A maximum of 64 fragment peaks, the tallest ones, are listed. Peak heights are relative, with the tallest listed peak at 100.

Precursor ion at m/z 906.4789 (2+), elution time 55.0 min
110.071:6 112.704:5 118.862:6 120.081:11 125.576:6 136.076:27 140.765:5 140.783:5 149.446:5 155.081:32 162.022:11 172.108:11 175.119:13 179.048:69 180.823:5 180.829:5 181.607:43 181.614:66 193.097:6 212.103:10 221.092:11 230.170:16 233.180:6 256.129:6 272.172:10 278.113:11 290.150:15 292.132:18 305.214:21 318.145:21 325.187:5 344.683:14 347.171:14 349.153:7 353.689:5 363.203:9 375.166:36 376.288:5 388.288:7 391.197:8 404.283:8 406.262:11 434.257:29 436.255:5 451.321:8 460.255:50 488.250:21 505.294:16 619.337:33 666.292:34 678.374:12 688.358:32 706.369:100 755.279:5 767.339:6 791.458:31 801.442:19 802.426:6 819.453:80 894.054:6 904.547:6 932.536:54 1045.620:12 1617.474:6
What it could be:
* [TMTpro]-EANSIIITPGYGLC[Carbamidomethyl], probability 0.99
Formula: C74[13C]7H131N17[15N]2O25S; Theoretical neutral mass: 1810.9460 Da; Mass error: -1.5 ppm; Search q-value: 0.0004; Source protein: NAD(P) transhydrogenase, mitochondrial (NNT, Q13423); Location: 923-936; Taxon: Homo sapiens; Measured neutral mass: 1810.943 Da; Cleavage: one end was not made by the enzyme; Order not fixed by the main ion series: P9-Y11
Annotation: 136.076: immonium Y | 155.081: PG internal | 179.048: y1 | 193.097: GY-CO internal | 221.092: GY internal | 256.129: TPG internal | 278.113: GYG internal | 292.132: y2 | 305.214: cleaved tag | 318.145: PGY internal | 349.153: y3 | 375.166: PGYG internal | 391.197: GYGL internal | 406.262: a1 | 434.257: b1 | 488.250: PGYGL internal | 505.294: b2 | 619.337: b3 | 666.292: y6 | 678.374: a4 | 688.358: b4-H2O | 706.369: b4 | 767.339: y7 | 791.458: a5 | 801.442: b5-H2O | 802.426: b5-NH3 | 819.453: b5 | 904.547: a6 | 932.536: b6 | 1045.620: b7

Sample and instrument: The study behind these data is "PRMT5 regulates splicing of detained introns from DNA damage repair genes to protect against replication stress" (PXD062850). Taxonomy: Homo sapiens. Sample details: material: Merkel cell carcinoma cells. Digestion of the proteins employed trypsin. The peptide ions were fragmented by HCD; the mass spectrometer was Orbitrap Eclipse.